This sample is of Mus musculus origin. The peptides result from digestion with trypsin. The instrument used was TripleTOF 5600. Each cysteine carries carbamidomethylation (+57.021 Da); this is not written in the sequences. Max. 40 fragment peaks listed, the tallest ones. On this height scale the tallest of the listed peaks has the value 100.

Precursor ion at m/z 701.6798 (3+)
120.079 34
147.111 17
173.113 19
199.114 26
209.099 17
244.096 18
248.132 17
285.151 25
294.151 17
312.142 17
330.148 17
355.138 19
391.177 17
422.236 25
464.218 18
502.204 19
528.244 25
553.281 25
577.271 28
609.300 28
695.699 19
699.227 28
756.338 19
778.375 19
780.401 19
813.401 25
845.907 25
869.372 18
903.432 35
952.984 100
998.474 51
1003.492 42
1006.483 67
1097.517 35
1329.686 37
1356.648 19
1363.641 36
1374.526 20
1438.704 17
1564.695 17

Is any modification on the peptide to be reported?
No modification to report.

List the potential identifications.
PTVDDVLEHVGEFGWFQK (firm, 99%)

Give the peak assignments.
y1 = 147.111 | y3 = 422.236 | y8 = 998.474 | y11 = 1363.641 | y14^2+ = 845.907 | y15^2+ = 903.432 | y17^2+ = 1003.492 | b9 = 1006.483 | b10^2+ = 553.281 | b13 = 1438.704 | y10-17^2+ = 609.300 | FGW internal = 391.177 | Imm-F = 120.079

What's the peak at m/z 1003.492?
Assignment for m/z 1003.492: y17^2+, i.e. the last 17 residues (TVDDVLEHVGEFGWFQK), charge 2+.

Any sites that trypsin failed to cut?
No site was missed.